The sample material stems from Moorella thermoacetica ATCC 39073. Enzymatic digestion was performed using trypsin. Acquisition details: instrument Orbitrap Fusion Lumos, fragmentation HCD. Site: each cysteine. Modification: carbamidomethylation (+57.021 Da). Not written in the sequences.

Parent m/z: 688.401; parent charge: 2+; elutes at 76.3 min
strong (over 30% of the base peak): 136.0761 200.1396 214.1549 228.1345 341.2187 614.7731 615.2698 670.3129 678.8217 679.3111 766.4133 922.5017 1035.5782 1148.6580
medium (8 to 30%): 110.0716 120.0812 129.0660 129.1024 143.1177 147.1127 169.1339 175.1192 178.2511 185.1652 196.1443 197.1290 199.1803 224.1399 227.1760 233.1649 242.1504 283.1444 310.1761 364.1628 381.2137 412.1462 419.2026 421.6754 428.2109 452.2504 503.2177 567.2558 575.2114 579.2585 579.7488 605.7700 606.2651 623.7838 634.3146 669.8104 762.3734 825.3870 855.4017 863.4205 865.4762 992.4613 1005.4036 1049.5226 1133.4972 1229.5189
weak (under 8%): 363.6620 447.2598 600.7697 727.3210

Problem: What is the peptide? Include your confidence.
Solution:
1) NIILGVSGGIAAYK	99%

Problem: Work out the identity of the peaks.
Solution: 147.11: y1; 310.18: y2; 381.21: y3; 452.25: y4; 766.41: y8; 865.48: y9; 922.50: y10; 1035.58: y11; 1148.66: y12; 228.13: b2; 341.22: b3; 129.10: y1-18; 200.14: a2; 242.15: int(GIA); 136.08: Imm-Y

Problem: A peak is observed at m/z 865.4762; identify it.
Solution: Peak at m/z 865.4762, assigned y9: the last 9 residues (VSGGIAAYK), charge 1+.

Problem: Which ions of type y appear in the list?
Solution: y1, y2, y3, y4, y8, y9, y10, y11 and y12.